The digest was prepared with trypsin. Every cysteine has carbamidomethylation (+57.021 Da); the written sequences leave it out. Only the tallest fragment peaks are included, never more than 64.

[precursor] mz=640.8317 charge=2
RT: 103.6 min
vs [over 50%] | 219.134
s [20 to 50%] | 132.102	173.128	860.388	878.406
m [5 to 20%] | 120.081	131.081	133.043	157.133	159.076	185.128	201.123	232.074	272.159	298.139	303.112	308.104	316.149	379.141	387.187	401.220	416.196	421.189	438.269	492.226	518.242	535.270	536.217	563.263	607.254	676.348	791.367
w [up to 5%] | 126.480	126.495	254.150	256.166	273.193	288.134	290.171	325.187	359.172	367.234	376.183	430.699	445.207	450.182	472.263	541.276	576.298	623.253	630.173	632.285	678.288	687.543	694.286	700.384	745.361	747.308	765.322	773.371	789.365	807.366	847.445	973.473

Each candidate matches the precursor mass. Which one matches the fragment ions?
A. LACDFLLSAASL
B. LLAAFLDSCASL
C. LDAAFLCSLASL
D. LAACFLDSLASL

D, LAACFLDSLASL. Series b and y, matched ions: 5 for A, 3 for B, 5 for C and 10 for D.

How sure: very strong
Peak identities: {"imm F": 120.081, "int AS-CO": 131.081, "y1+": 132.102, "imm C(cam)": 133.043, "a2+": 157.133, "int AS": 159.076, "b2+": 185.128, "y2-H2O+": 201.123, "y2+": 219.134, "int AC": 232.074, "b3+": 256.166, "y3-H2O+": 272.159, "y3+": 290.171, "int LDS-H2O": 298.139, "int AAC": 303.112, "int CF": 308.104, "int LDS": 316.149, "int FLD": 376.183, "int ACF": 379.141, "int DSLA": 387.187, "b4+": 416.196, "int CFL": 421.189, "int AACF": 450.182, "int ACFL": 492.226, "a5+": 535.270, "int CFLD": 536.217, "b5+": 563.263, "b6+": 676.348, "y7-H2O+": 700.384, "b7-H2O+": 773.371, "b7+": 791.367, "b8-H2O+": 860.388, "b8+": 878.406, "b9-H2O+": 973.473}